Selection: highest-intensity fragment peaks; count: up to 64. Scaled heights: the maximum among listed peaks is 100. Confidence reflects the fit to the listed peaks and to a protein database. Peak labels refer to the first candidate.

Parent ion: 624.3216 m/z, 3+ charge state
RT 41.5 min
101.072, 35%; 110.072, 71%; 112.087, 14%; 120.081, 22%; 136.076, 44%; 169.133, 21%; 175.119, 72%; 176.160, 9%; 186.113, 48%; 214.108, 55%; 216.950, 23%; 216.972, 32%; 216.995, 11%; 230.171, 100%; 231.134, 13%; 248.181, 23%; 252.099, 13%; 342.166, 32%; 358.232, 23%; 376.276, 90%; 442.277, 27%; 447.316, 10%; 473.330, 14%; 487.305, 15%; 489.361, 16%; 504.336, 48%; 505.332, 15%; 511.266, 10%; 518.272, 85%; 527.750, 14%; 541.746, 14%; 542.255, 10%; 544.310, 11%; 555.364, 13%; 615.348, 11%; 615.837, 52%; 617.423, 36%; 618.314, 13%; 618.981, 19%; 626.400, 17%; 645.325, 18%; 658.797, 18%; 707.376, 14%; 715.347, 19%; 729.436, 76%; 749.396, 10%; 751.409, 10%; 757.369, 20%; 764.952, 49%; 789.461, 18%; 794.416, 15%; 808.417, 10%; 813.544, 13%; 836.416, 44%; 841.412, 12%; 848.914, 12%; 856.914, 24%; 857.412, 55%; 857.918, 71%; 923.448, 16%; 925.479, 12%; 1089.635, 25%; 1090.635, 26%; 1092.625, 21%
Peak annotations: none made
Putative peptide: none found
Measured neutral mass: 1869.943 Da

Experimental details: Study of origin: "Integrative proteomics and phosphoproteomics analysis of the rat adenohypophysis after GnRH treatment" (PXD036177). The origin of the sample is Rattus norvegicus. Sample details: material: adenohypophysis; multiplexed conditions: negative control and GnRH (gonadorelin) treated. Cleavage enzyme: trypsin. Note that the data were acquired on Q Exactive HF with HCD fragmentation.